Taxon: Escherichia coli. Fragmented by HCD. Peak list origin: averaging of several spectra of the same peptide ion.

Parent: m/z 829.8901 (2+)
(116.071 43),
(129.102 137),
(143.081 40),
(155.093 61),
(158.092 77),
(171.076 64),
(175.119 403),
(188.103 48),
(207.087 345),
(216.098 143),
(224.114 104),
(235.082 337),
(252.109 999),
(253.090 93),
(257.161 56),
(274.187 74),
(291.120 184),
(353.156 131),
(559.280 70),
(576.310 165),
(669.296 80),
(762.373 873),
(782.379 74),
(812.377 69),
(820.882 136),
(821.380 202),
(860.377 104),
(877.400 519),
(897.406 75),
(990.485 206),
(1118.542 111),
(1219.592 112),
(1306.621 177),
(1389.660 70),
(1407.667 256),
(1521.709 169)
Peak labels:
175.119,y1 +R
274.187,y2 +V
576.310,y5 +NST
762.373,y7 +GE
877.400,y8 +N(deam)
990.485,y9 +L
1118.542,y10 +Q
1219.592,y11 +T
1306.621,y12 +S
1407.667,y13 +T
1521.709,y14 +N
252.109,b2 +HN
353.156,b3 +T
669.296,b6 +STQ
782.379,b7 +L
897.406,b8 +N(deam)
158.092,y1-NH3
257.161,y2-NH3
559.280,y5-NH3
860.377,y8-NH3
1389.660,y13-H2O
235.082,b2-NH3
224.114,a2
820.882,precursor-H2O^2
821.380,precursor-NH3^2
188.103,internal NT-CO
216.098,internal NT
Proposed sequence: HNTSTQLN(deam)GENSTVR
Estimated probability: 99%
PTMs: deamidation on N8 | Calculated mass: 1657.7656 Da | Matched intensity: 85% | Bond coverage: 11 of 14